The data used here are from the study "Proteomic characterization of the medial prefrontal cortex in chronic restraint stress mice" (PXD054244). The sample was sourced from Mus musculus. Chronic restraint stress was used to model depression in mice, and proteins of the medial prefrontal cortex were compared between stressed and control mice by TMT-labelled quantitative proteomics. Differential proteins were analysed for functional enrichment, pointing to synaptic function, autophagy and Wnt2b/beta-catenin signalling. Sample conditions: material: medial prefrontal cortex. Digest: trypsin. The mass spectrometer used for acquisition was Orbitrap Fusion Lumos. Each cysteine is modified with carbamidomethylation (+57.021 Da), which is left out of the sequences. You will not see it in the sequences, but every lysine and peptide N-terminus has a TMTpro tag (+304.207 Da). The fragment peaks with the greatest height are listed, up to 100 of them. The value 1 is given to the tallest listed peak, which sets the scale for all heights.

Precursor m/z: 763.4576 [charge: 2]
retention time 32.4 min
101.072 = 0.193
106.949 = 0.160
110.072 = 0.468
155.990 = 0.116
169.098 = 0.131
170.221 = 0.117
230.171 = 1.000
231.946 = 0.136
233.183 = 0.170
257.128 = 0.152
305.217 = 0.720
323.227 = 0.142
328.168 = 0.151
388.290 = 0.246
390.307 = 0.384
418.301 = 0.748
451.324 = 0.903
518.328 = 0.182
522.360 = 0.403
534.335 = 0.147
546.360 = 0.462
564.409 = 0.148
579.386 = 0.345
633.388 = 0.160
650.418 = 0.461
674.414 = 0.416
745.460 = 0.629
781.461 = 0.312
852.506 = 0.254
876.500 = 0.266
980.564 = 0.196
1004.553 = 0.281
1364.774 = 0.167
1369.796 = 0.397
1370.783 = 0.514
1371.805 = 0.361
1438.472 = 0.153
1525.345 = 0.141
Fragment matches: [(451.324, "y1+"), (522.360, "y2+"), (650.418, "y3+"), (781.461, "y4+"), (852.506, "y5+"), (980.564, "y6+"), (418.301, "b1+"), (546.360, "b2+"), (674.414, "b3+"), (745.460, "b4+"), (876.500, "b5+"), (1004.553, "b6+"), (633.388, "y3-NH3+"), (390.307, "a1+"), (257.128, "int. QQ"), (101.072, "immonium Q"), (305.217, "tag ion")]
Candidate: LQQAMQAK
Confidence in the match: high, 99%
Modifications: only the fixed ones
Calculated mass: 1524.8943 Da
Precursor error: +4.1 ppm
Explained intensity: 56%
Backbone bonds with an ion: 7 of 7
Measured neutral mass: 1524.901 Da
Stretches of unproven order: none